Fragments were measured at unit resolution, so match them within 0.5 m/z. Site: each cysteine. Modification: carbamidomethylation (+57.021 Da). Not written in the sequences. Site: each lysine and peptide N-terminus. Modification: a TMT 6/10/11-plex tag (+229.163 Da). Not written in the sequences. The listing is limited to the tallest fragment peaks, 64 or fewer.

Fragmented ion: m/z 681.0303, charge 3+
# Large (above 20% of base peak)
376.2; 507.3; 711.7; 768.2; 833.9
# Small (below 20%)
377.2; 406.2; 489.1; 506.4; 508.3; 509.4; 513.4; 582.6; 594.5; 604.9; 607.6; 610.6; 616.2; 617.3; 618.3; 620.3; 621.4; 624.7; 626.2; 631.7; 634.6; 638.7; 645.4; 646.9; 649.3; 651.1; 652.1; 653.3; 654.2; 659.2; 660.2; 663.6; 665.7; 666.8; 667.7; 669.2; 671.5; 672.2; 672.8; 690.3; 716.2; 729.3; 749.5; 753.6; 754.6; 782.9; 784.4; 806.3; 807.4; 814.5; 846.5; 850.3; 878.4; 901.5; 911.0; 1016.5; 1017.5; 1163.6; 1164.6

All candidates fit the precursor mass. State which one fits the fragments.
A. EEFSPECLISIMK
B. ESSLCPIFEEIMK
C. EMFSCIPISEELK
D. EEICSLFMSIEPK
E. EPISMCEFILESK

Best fit: B
How many b and y ions match? 4 for A, 11 for B, 4 for C, 1 for D and 1 for E.

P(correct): 99%
Ion assignments: {"y1 +K": 376.2, "y2 +M": 507.3, "y3 +I": 620.3, "y4 +E": 749.5, "y5 +E": 878.4, "y6²⁺ +F": 513.4, "b5": 806.3, "b7 +PI": 1016.5, "b8 +F": 1163.6, "b8²⁺": 582.6, "b9²⁺ +E": 646.9, "b10²⁺ +E": 711.7, "b11²⁺ +I": 768.2, "y1 13C": 377.2, "y2 13C": 508.3, "y3 13C": 621.4, "b5 13C": 807.4, "b7 13C": 1017.5}